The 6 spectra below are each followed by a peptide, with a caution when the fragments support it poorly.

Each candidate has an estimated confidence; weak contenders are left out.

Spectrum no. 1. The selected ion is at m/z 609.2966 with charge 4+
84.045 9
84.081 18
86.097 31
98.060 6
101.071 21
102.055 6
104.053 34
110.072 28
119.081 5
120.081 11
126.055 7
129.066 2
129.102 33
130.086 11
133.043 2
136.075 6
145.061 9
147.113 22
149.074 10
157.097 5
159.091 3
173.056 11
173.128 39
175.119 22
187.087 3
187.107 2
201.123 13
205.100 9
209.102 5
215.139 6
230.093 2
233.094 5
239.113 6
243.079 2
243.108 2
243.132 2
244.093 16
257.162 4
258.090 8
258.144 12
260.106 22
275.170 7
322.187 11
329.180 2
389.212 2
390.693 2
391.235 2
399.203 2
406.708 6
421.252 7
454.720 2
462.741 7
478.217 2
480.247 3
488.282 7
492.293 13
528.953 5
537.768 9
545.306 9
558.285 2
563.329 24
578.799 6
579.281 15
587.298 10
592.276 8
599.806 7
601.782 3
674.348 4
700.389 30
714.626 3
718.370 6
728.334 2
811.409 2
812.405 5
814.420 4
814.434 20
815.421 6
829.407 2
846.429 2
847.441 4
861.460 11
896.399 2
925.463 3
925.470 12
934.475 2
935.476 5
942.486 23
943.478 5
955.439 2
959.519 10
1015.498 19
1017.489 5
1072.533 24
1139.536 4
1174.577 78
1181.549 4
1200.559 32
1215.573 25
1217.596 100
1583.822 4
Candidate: no peptide assigned

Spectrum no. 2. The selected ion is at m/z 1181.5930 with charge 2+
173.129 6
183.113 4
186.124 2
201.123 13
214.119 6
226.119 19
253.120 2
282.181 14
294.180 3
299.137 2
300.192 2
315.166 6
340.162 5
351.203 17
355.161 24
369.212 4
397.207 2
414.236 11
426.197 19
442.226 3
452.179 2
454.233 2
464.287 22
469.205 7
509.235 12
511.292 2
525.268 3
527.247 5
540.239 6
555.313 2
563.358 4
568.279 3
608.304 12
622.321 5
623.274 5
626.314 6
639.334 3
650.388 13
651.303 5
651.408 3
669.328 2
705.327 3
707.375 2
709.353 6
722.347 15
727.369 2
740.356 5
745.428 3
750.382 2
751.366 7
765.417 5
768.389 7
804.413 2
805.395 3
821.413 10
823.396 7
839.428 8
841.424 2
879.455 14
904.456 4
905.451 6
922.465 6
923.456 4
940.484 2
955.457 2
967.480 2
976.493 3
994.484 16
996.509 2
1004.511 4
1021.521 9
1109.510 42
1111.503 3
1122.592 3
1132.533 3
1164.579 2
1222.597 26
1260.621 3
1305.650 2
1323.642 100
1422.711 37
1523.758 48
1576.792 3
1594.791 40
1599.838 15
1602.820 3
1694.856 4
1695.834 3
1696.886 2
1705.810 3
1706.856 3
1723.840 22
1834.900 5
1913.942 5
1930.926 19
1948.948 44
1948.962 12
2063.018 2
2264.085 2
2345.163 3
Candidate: not identified

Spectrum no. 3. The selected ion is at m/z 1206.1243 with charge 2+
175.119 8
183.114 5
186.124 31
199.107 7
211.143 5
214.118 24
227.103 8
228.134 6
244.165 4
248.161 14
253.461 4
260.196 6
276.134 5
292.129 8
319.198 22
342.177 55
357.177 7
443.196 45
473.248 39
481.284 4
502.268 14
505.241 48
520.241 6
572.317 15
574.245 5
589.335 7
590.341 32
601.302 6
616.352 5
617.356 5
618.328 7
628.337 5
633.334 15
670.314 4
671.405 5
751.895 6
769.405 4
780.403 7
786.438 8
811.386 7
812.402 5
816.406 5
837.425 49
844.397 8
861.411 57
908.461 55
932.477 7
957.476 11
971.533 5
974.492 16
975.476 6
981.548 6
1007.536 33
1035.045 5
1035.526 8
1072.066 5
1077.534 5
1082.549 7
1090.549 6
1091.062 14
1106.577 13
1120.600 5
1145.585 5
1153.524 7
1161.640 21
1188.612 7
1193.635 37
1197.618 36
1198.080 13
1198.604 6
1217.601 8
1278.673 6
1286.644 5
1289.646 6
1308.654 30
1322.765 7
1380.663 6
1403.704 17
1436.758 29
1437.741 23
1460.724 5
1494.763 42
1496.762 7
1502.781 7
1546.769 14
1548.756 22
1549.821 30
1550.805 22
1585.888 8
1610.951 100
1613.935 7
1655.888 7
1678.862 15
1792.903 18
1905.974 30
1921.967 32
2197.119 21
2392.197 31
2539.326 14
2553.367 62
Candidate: no confident match

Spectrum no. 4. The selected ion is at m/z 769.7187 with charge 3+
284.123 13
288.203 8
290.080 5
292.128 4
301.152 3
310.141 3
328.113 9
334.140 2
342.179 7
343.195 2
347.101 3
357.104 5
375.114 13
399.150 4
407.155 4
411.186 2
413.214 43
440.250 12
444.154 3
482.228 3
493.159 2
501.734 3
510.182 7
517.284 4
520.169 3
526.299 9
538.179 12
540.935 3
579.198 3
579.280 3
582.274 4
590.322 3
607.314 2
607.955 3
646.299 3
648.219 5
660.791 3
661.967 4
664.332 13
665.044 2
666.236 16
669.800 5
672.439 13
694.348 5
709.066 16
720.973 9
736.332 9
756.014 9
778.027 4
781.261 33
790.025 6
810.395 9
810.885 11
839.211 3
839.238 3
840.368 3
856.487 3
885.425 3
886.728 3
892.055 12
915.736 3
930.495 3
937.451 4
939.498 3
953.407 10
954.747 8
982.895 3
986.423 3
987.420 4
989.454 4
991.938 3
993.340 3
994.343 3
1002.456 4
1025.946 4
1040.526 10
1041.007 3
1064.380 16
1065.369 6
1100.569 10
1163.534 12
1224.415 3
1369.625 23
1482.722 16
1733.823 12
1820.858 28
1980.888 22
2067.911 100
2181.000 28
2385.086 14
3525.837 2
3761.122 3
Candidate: unknown

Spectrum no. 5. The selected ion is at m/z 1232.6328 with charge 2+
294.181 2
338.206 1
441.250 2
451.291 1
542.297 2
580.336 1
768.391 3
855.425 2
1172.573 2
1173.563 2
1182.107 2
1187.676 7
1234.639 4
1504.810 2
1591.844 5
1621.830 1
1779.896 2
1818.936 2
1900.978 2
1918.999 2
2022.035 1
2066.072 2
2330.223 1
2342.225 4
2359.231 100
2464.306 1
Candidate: no reliable match

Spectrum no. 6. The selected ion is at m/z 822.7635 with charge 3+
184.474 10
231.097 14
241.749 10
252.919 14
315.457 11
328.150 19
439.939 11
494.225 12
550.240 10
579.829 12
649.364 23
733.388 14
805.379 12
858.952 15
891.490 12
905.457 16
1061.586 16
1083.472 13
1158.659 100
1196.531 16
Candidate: no confident match

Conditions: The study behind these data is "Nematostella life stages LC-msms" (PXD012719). Organism: Nematostella vectensis. Protein digestion was performed with trypsin. MS instrument: Q Exactive. These are deconvoluted peaks, so an ion of higher charge, the precursor included, can appear at its 1+ m/z.